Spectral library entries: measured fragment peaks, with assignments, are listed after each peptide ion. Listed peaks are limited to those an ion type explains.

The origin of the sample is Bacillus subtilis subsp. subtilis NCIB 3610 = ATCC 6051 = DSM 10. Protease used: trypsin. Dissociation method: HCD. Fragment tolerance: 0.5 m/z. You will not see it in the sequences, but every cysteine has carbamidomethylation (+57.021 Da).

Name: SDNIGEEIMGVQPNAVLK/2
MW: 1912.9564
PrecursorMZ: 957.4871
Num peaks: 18
260.20 24 y2
317.11 53 b3
402.14 21 a4
430.15 23 b4
470.15 47 b5-NH3
526.22 13 y5-H2O
599.16 16 b6-NH3
641.30 100 y6
642.40 20 y6+i
714.30 34 y13²⁺
728.10 18 b7-NH3
745.15 15 b7
769.34 24 y7
868.41 13 y8
925.66 79 y9
1056.55 58 y10
1057.54 22 y10+i
1169.61 25 y11
Conf.: 99%

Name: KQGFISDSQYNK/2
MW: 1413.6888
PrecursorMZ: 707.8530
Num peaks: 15
239.18 67 b2-H2O
257.13 28 b2
261.10 100 y2
407.06 23 y3-NH3
424.15 64 y3
574.23 26 b5
639.24 63 y5
644.30 22 b6-NH3
698.78 22 precursor-H2O²⁺
754.17 31 y6
841.21 47 y7
954.41 30 y8
991.32 34 b9
1158.48 83 y10
1159.54 39 y10+i
Conf.: 99%

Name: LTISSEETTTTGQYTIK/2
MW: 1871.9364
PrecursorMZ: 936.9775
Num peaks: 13
215.14 100 b2
243.17 23 y2-NH3
260.21 32 y2
328.05 22 b3
361.14 59 y3
415.22 36 b4
524.20 65 y4
652.17 37 y5
709.30 90 y6
810.33 59 y7
911.34 65 y8
1012.51 99 y9
1113.54 75 y10
Conf.: 99%

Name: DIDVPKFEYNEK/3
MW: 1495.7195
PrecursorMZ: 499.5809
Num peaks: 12
201.07 100 a2
229.13 19 b2
258.10 12 y2-H2O
479.12 10 y7²⁺
527.90 83 y8²⁺
553.04 10 y4
577.48 8 y9²⁺
634.90 27 y10²⁺
829.31 24 y6
830.32 8 y6+i
957.35 7 y7
1054.48 9 y8
Conf.: 99%